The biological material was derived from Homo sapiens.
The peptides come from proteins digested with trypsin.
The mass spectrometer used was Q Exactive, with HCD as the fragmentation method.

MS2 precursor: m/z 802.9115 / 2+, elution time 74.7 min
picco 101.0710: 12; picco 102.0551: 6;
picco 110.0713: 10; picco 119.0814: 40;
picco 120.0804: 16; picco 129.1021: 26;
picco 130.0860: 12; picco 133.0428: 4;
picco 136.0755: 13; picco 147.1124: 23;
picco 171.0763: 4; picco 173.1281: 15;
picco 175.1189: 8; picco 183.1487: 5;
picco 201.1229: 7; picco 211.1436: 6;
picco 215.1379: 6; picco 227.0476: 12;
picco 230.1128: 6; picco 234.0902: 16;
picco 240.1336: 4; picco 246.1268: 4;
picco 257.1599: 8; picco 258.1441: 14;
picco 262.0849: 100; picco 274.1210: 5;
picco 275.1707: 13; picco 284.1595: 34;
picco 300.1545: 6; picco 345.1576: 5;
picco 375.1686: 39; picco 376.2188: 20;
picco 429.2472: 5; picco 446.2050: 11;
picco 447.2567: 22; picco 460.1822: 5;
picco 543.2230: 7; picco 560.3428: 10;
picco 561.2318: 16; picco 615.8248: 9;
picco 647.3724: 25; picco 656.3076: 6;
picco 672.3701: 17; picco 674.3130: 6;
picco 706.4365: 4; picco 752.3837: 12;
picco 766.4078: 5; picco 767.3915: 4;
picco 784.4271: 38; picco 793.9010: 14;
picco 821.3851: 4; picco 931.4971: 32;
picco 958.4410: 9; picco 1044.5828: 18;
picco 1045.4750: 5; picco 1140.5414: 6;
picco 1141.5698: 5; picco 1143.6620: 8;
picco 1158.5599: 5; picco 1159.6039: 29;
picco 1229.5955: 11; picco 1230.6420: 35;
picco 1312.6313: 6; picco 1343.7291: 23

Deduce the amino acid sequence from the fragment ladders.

Taking the precursor at m/z 802.9115 with its charge of 2+, we get a neutral mass of 1603.808 Da.

Reading the y ions from the C-terminus, with water plus a proton (19.018) as the start:
y1 147.1124: +128.0946 = K
y2 275.1707: +128.0583 = Q
y3 376.2188: +101.0481 = T
y4 447.2567: +71.0379 = A
y5 560.3428: +113.0861 = L/I
y6 647.3724: +87.0296 = S
y7 784.4271: +137.0547 = H
y8 931.4971: +147.0700 = F
y9 1044.5828: +113.0857 = L/I
y10 1159.6039: +115.0211 = D
y11 1230.6420: +71.0381 = A
y12 1343.7291: +113.0871 = L/I
Intact peptide (MH+) less the final y ion: 261.09 = a gap that could be C(+57.02) + T, or M(+15.99) + N

b ladder from the N-terminus, baseline proton = 1.007:
b2 262.0849: +261.0776 = a gap that could be C(+57.02) + T, or M(+15.99) + N
b3 375.1686: +113.0837 = L/I
b4 446.2050: +71.0364 = A
b5 561.2318: +115.0268 = D
b6 674.3130: +113.0812 = L/I
b7 821.3851: +147.0721 = F
b8 958.4410: +137.0559 = H
b9 1045.4750: +87.0340 = S
b10 1158.5599: +113.0849 = L/I
b11 1229.5955: +71.0356 = A
Spacing between the final b ion and MH+ minus water: 357.21 = a stretch of undetermined residues

These steps get as far as <gap 261.0776>LADLFHSLATQK, leaving the gaps open. Any L could be I.

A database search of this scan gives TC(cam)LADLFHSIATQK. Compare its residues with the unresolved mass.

TC(cam) accounts for the 261.0776 gap (calc. 261.078).
The whole peptide comes to 1603.803 Da, against 1603.808 measured.

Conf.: 99%
Fragment assignments: 147.1124 y1, 275.1707 y2, 376.2188 y3, 447.2567 y4, 560.3428 y5, 647.3724 y6, 784.4271 y7, 931.4971 y8, 1044.5828 y9, 1159.6039 y10, 1230.6420 y11, 615.8248 y11++, 1343.7291 y12, 672.3701 y12++, 752.3837 y13++, 262.0849 b2, 375.1686 b3, 446.2050 b4, 561.2318 b5, 674.3130 b6, 821.3851 b7, 958.4410 b8, 1045.4750 b9, 1158.5599 b10, 1229.5955 b11, 129.1021 y1-H2O, 130.0860 y1-NH3, 257.1599 y2-H2O, 258.1441 y2-NH3, 429.2472 y4-H2O, 543.2230 b5-H2O, 656.3076 b6-H2O, 1140.5414 b10-H2O, 1312.6313 b12-H2O, 234.0902 a2, 793.9010 p-H2O++, 173.1281 internal SI-CO, 201.1229 internal SI, 230.1128 internal TQ, 246.1268 internal C(cam)L-CO, 274.1210 internal C(cam)L, 300.1545 internal LAD, 345.1576 internal C(cam)LA, 460.1822 internal C(cam)LAD, 101.0710 imm Q, 110.0713 imm H, 120.0804 imm F, 133.0428 imm C(cam)